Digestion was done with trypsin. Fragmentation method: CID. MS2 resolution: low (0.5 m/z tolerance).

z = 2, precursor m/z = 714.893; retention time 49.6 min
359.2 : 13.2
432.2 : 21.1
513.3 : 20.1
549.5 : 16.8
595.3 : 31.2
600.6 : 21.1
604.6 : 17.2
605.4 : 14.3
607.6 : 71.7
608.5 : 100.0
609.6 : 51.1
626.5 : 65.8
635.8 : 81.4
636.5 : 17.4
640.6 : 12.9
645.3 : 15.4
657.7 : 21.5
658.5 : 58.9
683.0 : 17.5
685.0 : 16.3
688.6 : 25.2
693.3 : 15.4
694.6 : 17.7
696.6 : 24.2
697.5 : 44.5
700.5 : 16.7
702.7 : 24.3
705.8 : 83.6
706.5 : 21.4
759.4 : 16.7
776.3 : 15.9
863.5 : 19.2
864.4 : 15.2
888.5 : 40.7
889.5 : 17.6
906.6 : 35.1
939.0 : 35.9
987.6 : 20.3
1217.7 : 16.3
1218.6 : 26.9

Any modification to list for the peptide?
No.

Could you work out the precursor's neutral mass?
1427.771 Da, found by subtracting 1.00728 from the m/z and multiplying the difference by 2.

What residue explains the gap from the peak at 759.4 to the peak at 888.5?
The distance between the peaks is 129.1, which fits the residue mass of glutamate (E), 129.0.

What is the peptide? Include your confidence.
LVTQVENGGVLGSR
Confidence: 99%

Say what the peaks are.
y4 432.2, a5 or y5-H2O 513.3, y11-H2O^2 549.5, y7 645.3, y13^2 658.5, precursor-H2O^2 705.8, y8 759.4, y9 888.5, y9 M+1 889.5, y10 987.6